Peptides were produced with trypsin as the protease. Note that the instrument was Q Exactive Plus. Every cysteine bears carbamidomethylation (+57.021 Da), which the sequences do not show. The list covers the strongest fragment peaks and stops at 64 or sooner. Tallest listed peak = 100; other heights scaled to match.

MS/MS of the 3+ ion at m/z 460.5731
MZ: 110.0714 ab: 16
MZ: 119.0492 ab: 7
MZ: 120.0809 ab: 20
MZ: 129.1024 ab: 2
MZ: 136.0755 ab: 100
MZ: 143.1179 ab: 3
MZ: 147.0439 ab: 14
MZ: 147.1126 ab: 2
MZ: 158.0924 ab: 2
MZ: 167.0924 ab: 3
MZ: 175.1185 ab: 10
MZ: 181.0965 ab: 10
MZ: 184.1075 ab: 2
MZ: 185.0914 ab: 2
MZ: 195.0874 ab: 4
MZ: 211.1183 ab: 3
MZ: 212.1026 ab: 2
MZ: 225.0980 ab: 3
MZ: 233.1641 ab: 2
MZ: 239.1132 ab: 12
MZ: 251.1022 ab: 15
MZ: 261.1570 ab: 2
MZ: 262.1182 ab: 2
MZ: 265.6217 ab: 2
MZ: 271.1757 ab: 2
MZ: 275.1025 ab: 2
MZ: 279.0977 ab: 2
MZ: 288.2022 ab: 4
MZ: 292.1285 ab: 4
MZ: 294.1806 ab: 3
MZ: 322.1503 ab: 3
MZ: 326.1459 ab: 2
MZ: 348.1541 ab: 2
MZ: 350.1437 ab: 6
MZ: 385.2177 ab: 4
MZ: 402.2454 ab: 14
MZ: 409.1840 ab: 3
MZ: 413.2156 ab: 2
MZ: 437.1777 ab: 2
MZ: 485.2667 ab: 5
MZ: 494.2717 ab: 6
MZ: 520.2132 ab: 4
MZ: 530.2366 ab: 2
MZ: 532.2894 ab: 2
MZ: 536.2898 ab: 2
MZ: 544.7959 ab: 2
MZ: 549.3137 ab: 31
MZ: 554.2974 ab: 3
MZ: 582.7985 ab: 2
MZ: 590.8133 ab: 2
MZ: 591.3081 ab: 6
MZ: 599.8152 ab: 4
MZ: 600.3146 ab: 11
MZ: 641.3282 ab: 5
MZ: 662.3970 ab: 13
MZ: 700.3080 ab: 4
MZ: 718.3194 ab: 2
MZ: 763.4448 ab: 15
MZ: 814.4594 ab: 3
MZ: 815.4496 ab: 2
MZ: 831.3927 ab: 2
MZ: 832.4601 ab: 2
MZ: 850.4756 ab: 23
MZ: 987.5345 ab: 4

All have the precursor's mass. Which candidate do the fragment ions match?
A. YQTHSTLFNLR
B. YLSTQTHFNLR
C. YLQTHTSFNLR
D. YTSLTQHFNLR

Answer: A, YQTHSTLFNLR.

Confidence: very high, 99%
Interpreted peaks: 175.1185 is y1+, 288.2022 is y2+, 402.2454 is y3+, 549.3137 is y4+, 662.3970 is y5+, 763.4448 is y6+, 850.4756 is y7+, 987.5345 is y8+, 494.2717 is y8++, 544.7959 is y9++, 292.1285 is b2+, 530.2366 is b4+, 265.6217 is b4++, 718.3194 is b6+, 831.3927 is b7+, 158.0924 is y1-NH3+, 271.1757 is y2-NH3+, 385.2177 is y3-NH3+, 532.2894 is y4-NH3+, 832.4601 is y7-H2O+, 485.2667 is y8-H2O++, 599.8152 is y10-H2O++, 600.3146 is y10-NH3++, 275.1025 is b2-NH3+, 700.3080 is b6-H2O+, 211.1183 is internal TH-CO, 225.0980 is internal HS, 233.1641 is internal LF-CO, 239.1132 is internal TH, 261.1570 is internal LF, 262.1182 is internal FN, 326.1459 is internal THS, 110.0714 is Imm-H, 120.0809 is Imm-F, 136.0755 is Imm-Y